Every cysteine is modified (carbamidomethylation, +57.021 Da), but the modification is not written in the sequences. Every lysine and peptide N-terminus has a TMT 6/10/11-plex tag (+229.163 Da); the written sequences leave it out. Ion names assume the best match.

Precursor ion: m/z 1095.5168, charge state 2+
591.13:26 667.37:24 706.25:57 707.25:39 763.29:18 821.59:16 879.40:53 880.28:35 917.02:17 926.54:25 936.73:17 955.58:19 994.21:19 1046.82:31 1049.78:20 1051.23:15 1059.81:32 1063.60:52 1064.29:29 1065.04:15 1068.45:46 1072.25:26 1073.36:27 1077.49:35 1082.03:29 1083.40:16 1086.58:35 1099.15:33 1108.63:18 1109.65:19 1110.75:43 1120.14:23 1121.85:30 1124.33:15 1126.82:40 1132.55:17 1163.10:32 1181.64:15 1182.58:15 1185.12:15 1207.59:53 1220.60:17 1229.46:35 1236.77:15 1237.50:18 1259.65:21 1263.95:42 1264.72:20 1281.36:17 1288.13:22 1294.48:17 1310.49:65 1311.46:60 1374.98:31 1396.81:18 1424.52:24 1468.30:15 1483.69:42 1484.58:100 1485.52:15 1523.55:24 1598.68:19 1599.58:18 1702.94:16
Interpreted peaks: no assignments
Best match: no reliable match

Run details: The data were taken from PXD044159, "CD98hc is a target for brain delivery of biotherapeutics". The sample comes from Homo sapiens. The digest was prepared with trypsin. Acquisition details: instrument Orbitrap Fusion, fragmentation CID. Low-resolution MS/MS; allow 0.5 m/z on fragment masses.